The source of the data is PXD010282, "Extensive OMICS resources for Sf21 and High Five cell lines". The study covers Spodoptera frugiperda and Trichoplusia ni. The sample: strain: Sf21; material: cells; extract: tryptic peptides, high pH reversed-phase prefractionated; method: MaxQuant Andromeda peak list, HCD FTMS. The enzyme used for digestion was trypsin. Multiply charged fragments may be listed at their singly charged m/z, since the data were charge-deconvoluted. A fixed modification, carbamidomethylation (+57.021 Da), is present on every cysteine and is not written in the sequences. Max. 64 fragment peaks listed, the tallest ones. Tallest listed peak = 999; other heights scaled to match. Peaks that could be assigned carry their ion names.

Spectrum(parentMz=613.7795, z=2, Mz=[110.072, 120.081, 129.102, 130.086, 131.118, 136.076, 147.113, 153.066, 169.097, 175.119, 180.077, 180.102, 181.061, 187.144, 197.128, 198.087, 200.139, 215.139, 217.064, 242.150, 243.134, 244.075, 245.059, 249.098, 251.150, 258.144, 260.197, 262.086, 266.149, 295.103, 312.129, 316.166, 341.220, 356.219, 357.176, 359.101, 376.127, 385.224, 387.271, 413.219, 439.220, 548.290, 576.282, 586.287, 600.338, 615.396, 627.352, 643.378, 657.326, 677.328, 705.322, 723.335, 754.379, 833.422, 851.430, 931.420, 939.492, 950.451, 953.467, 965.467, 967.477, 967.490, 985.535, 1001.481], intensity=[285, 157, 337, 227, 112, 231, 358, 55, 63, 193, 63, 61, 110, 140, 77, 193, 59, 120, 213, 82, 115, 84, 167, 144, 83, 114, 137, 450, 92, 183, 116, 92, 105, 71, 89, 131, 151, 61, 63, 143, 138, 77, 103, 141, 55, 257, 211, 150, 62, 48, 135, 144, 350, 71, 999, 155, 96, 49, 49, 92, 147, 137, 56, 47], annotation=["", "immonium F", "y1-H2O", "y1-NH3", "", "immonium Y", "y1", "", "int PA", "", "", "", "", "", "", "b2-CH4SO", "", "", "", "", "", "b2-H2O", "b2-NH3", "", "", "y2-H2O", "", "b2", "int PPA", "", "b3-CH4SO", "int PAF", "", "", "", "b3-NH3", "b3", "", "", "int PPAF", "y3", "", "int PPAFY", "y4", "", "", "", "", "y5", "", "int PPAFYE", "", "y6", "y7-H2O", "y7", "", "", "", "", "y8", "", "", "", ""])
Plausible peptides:
1) M(ox)NNPPAFYEK (confident)
Modified residues: oxidation on M1 | Calculated monoisotopic mass: 1225.5438 Da | Precursor mass error: +0.6 ppm | Intensity explained: 55% | Backbone bonds with an ion: 7 of 9 | Residues whose order the peaks leave open: M1-N2, Y8-E9